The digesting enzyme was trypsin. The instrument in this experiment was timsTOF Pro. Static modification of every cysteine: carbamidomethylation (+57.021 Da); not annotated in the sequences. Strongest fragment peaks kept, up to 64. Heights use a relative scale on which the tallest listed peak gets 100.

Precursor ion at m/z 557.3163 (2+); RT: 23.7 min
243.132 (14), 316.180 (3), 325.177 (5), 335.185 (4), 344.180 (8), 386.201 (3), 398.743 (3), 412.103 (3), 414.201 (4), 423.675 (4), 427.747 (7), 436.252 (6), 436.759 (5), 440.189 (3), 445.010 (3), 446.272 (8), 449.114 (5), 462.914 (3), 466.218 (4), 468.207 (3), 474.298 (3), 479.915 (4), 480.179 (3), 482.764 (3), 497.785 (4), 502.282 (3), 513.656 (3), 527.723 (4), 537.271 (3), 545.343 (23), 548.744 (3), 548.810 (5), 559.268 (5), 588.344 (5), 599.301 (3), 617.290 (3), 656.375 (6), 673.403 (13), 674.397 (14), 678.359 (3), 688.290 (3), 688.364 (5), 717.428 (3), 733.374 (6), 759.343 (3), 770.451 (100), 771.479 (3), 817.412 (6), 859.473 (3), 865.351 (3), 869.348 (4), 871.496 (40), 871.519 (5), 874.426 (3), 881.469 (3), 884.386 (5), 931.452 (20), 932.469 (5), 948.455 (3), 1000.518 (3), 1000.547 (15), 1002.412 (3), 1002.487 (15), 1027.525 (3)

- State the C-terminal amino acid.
  Arginine, written R.

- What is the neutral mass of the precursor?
  Result 1112.618 Da; calc: (m/z − 1.00728) × 2.

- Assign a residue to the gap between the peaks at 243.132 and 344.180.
  The gap amounts to 101.048; the matching residue is threonine (T) at residue mass 101.048.

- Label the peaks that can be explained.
  243.13 is b2; 344.18 is b3; 427.75 is y8-NH3++; 436.25 is y8++; 446.27 is y4; 545.34 is y5; 548.81 is precursor-NH3++; 656.38 is y6-NH3; 673.40 is y6; 770.45 is y7; 871.50 is y8; 1000.55 is y9

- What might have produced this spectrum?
  IETPQVVTAR, probability 0.99
Further peaks fit a co-eluting peptide: LAGGEDVADLR, charge 2, m/z 558.29; its peaks: 688.36 is y6; 874.43 is y8; 931.45 is y9; 1002.49 is y10